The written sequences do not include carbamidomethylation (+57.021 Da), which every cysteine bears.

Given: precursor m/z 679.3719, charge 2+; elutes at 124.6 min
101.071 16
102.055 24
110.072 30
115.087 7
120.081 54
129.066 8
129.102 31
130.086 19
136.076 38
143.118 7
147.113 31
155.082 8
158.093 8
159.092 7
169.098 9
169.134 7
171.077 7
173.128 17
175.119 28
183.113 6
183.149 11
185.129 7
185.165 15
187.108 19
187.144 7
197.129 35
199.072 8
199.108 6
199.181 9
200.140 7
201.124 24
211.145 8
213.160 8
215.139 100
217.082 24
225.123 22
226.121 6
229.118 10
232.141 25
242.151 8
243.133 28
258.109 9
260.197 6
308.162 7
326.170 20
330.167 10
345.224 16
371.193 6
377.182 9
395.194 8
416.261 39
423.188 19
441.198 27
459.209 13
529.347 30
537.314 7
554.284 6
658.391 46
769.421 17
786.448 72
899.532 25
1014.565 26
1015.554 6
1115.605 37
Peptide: ELTDIQEIALGR
P(correct): 0.99
Modifications: none | Backbone bonds with an ion: 10 of 11 | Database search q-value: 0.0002 | Protein match: Dehydrogenase/reductase SDR family member 4 (dhrs-4, G5EGA6) | Organism: Caenorhabditis elegans | Order not shown by the fragments: E1-L2
Assignments:
- y_1 +R, 175.119
- y_2 +G, 232.141
- y_3 +L, 345.224
- y_4 +A, 416.261
- y_5 +I, 529.347
- y_6 +E, 658.391
- y_7 +Q, 786.448
- y_8 +I, 899.532
- y_9 +D, 1014.565
- y_10 +T, 1115.605
- b_2 +EL, 243.133
- b_4 +TD, 459.209
- y_1-NH3, 158.093
- y_7-NH3, 769.421
- b_2-H2O, 225.123
- b_3-H2O, 326.170
- b_4-H2O, 441.198
- b_5-H2O, 554.284
- a_1, 102.055
- a_2, 215.139
- internal IA, 185.129
- internal TD-H2O, 199.072
- internal DI-CO, 201.124
- internal TD, 217.082
- internal DI, 229.118
- internal IQ, 242.151
- internal QE, 258.109
- internal LTD, 330.167
- internal IQE, 371.193
- Imm-Q, 101.071

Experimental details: Species listed for the study: Caenorhabditis elegans and Homo sapiens. Peptides were produced with trypsin as the protease. Spectra were recorded on Q Exactive HF using HCD fragmentation.